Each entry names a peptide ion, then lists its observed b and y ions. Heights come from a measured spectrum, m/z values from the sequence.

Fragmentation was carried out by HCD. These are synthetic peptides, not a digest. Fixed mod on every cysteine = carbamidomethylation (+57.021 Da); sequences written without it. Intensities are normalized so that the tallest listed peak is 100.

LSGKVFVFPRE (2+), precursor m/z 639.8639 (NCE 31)
201.123 ... 9.00% <b2>
304.162 ... 2.00% <y2>
386.240 ... 16.00% <b4>
401.214 ... 15.00% <y3>
485.308 ... 34.01% <b5>
511.295 ... 8.00% <y8++>
539.806 ... 13.00% <y9++>
548.283 ... 33.01% <y4>
566.337 ... 2.00% <b10++>
583.322 ... 26.00% <y10++>
632.377 ... 9.00% <b6>
647.351 ... 28.00% <y5>
731.445 ... 6.00% <b7>
794.420 ... 100.00% <y6>
878.513 ... 3.00% <b8>
893.488 ... 66.02% <y7>
1021.583 ... 4.00% <y8>
1078.604 ... 10.00% <y9>
1165.636 ... 5.00% <y10>

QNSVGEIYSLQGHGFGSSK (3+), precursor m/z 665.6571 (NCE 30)
147.113 ... 13.83% <y1>
234.145 ... 15.95% <y2>
243.109 ... 27.66% <b2>
321.177 ... 6.38% <y3>
330.141 ... 12.77% <b3>
360.177 ... 10.64% <y7++>
378.198 ... 18.09% <y4>
388.688 ... 6.38% <y8++>
429.209 ... 2.13% <b4>
452.717 ... 10.64% <y9++>
509.259 ... 12.77% <y10++>
525.267 ... 10.64% <y5>
552.775 ... 37.23% <y11++>
582.288 ... 55.32% <y6>
615.273 ... 2.13% <b6>
634.307 ... 80.86% <y12++>
690.849 ... 40.43% <y13++>
719.347 ... 31.91% <y7>
728.357 ... 5.32% <b7>
755.370 ... 12.77% <y14++>
776.369 ... 91.50% <y8>
783.881 ... 100.00% <y15++>
833.415 ... 13.83% <y16++>
876.931 ... 20.21% <y17++>
891.421 ... 2.13% <b8>
904.427 ... 38.31% <y9>
924.929 ... 2.13% <b18++>
933.953 ... 2.13% <y18++>
1017.511 ... 27.66% <y10>
1104.543 ... 56.40% <y11>
1267.607 ... 29.79% <y12>
1380.691 ... 4.25% <y13>
1566.755 ... 2.13% <y15>

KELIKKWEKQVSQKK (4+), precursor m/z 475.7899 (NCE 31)
147.113 ... 74.98% <y1>
245.653 ... 6.25% <y4++>
258.145 ... 12.50% <b2>
275.208 ... 25.00% <y2>
295.187 ... 6.25% <y5++>
359.216 ... 12.50% <y6++>
370.755 ... 6.25% <b6++>
371.229 ... 12.50% <b3>
395.245 ... 6.25% <b9+++>
403.266 ... 9.37% <y3>
423.264 ... 12.50% <y7++>
430.251 ... 18.75% <y10+++>
437.931 ... 21.87% <b10+++>
463.795 ... 6.25% <b7++>
470.954 ... 18.75% <b11+++>
484.313 ... 15.62% <b4>
487.785 ... 12.50% <y8++>
490.298 ... 71.85% <y4>
510.644 ... 9.37% <y12+++>
528.316 ... 15.62% <b8++>
548.338 ... 43.75% <y13+++>
580.825 ... 74.98% <y9++>
585.349 ... 59.34% <b14+++>
589.367 ... 50.00% <y5>
591.352 ... 100.00% <y14+++>
592.364 ... 40.62% <b9++>
612.408 ... 12.50% <b5>
644.872 ... 34.36% <y10++>
656.393 ... 9.37% <b10++>
708.920 ... 18.75% <y11++>
717.425 ... 12.50% <y6>
765.462 ... 12.50% <y12++>
813.472 ... 12.50% <b13++>
845.520 ... 9.37% <y7>